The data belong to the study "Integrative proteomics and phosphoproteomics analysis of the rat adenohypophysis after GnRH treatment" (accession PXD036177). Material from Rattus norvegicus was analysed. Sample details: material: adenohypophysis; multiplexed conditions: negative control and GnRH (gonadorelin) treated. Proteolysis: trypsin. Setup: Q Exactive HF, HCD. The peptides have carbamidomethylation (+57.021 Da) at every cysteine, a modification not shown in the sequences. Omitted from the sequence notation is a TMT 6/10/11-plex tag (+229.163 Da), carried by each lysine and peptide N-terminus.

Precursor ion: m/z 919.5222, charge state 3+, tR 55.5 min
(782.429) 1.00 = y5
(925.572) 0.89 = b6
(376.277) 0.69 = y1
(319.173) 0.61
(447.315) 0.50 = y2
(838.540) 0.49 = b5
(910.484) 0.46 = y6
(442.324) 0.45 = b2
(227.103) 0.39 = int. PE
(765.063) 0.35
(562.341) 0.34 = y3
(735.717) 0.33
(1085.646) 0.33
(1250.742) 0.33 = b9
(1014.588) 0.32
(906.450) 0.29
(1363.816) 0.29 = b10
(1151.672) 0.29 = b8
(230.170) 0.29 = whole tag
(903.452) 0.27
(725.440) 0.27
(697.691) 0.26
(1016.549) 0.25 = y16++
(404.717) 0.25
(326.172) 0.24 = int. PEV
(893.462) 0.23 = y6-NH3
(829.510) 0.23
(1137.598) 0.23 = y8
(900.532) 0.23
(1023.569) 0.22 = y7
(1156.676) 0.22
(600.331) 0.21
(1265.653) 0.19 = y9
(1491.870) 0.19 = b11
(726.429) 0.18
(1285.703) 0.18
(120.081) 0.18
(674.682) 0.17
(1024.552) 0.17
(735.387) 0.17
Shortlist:
1. VLPWLSPEVLQQNLQGYDAK, probability 99%
Modified residues: only the fixed ones
Precursor mass error: +4.8 ppm
Share of listed intensity explained: 60%
Backbone bonds with an ion: 15 of 19
Protein match: STE20-related kinase adapter protein alpha (Strada, Q7TNZ6)
Residues: 202-221
Order not fixed by the main ion series: V1-L2, P3-W4, P7-E8, G16-Y17